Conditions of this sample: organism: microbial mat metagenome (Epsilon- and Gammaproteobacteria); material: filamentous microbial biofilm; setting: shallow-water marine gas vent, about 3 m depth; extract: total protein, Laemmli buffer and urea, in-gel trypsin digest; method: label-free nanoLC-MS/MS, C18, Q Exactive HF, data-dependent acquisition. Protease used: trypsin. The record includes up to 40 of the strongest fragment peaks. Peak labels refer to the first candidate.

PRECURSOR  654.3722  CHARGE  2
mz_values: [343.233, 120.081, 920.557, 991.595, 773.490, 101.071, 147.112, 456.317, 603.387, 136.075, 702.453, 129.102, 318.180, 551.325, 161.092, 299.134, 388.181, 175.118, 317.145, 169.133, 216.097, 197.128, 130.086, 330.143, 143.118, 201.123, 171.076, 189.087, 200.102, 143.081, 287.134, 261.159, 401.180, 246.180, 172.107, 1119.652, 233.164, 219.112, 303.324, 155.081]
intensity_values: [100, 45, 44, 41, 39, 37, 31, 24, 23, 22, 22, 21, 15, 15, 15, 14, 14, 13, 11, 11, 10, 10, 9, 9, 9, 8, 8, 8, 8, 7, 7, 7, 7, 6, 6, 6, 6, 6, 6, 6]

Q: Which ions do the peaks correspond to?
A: 147.112 -> y1 +K, 246.180 -> y2 +V, 343.233 -> y3 +P, 456.317 -> y4 +L, 603.387 -> y5 +F, 702.453 -> y6 +V, 773.490 -> y7 +A, 920.557 -> y8 +F, 991.595 -> y9 +A, 1119.652 -> y10 +Q, 189.087 -> b2 +TS, 317.145 -> b3 +Q, 388.181 -> b4 +A, 129.102 -> y1-H2O, 130.086 -> y1-NH3, 171.076 -> b2-H2O, 299.134 -> b3-H2O, 161.092 -> a2, 169.133 -> PV-CO internal, 172.107 -> QA-CO internal, 197.128 -> PV internal, 200.102 -> QA internal, 216.097 -> SQ internal, 219.112 -> AF internal, 233.164 -> FL-CO internal, 261.159 -> FL internal, 287.134 -> SQA internal, 318.180 -> FAV internal, 101.071 -> imm(Q), 120.081 -> imm(F)

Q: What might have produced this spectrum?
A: TSQAFAVFLPVK
Confidence: 0.99
Other candidates: nothing close

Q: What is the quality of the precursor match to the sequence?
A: From the calculated m/z, 654.3715, an error of +1.0 ppm follows.